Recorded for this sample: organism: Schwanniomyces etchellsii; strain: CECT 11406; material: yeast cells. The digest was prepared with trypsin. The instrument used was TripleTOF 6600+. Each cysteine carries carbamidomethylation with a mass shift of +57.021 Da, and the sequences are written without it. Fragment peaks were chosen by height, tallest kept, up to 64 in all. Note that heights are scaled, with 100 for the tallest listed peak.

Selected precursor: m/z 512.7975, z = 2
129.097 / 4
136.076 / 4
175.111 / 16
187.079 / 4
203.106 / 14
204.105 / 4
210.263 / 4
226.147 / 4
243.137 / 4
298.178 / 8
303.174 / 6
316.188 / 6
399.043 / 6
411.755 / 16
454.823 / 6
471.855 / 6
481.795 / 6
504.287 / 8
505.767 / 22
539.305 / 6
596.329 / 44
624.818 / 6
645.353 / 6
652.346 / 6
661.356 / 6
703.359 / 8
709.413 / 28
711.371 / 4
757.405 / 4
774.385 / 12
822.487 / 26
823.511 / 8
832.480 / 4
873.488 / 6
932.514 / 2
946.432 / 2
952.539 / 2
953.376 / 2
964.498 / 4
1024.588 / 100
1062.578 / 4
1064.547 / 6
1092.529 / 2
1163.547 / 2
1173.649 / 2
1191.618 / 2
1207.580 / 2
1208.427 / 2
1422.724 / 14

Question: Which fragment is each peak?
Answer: 303.174 -> y2; 539.305 -> y4; 596.329 -> y5; 709.413 -> y6; 822.487 -> y7; 411.755 -> y7^2; 203.106 -> b2; 316.188 -> b3; 298.178 -> b3-H2O; 832.480 -> b8-H2O; 175.111 -> a2; 504.287 -> prec-NH3^2; 1024.588 -> prec

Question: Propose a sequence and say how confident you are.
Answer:
1) TTILGHVQR (confidence 99%)